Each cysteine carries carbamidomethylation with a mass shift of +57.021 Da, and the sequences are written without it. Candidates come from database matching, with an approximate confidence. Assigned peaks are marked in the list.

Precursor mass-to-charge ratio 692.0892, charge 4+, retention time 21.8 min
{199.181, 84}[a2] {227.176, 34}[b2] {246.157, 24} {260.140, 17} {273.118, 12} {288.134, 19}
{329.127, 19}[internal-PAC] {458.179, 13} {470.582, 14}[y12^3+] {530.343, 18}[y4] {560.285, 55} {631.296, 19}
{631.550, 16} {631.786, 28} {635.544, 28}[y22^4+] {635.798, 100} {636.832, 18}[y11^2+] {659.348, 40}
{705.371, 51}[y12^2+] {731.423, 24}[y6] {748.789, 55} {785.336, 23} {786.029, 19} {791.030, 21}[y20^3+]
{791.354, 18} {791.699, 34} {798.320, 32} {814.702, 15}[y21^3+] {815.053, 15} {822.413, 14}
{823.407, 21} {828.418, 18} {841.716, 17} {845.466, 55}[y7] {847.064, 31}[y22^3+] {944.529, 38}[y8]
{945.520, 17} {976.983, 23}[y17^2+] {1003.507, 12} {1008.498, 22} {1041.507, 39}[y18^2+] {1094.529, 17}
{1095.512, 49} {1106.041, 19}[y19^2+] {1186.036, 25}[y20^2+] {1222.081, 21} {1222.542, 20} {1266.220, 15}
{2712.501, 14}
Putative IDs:
#1 ILPACEENDNSIHDNVVNSNNIKR (prob. 0.99)
Modifications: only the fixed ones; Precursor mass error: +2.8 ppm; Matched intensity: 41%; Cleavages seen: 12 of 23; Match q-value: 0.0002; Observed mass: 2764.328 Da; Residues the ladder does not order: N8-I12, D14-V16, S19-N20, N21-R24

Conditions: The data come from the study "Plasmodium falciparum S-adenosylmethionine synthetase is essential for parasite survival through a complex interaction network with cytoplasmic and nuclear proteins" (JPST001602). Experimental condition: organism: Plasmodium falciparum; strain: NF54; extract: streptavidin pull-down of biotinylated proteins; method: nanoLC-MS/MS Orbitrap Exploris 480 DDA positive mode. Protease: trypsin. Spectra were acquired by HCD fragmentation.